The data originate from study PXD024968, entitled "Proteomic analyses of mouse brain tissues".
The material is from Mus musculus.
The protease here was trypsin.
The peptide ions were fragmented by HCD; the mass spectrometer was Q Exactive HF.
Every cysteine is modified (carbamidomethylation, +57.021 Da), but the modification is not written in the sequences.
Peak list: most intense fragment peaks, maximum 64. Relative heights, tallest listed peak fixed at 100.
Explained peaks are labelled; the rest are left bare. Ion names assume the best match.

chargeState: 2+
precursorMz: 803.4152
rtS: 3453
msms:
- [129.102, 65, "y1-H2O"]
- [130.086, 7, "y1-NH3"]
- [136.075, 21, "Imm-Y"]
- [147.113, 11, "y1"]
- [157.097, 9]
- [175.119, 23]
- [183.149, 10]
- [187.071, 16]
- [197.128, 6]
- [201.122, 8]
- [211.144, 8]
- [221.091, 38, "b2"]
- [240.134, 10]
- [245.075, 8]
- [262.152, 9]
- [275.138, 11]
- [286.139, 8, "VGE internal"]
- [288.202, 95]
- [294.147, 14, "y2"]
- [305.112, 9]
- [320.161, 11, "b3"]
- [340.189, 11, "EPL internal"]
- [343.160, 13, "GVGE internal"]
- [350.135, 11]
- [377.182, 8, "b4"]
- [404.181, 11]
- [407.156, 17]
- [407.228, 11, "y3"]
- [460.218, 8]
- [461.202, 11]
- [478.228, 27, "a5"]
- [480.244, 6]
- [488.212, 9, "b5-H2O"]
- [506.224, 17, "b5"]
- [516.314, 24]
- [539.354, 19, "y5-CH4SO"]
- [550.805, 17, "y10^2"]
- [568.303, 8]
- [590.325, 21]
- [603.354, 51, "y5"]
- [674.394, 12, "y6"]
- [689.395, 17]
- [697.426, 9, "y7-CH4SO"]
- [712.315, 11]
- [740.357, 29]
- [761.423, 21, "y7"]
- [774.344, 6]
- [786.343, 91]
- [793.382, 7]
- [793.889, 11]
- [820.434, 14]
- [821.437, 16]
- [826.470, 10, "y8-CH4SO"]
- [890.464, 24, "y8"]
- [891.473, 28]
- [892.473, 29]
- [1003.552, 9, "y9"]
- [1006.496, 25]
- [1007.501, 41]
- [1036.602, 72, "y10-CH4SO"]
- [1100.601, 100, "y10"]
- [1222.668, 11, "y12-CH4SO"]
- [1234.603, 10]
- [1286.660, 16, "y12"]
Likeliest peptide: YGVGEPLESAPVLM(+15.99)K
Match confidence: 99%
PTMs: oxidation on M14; Elemental formula: C72H116N16O23S; Precursor error: +2.4 ppm; Protein: Titin (Ttn, A2ASS6); Position in protein: 25588-25602; Taxon: Mus musculus; Neutral mass: 1604.816 Da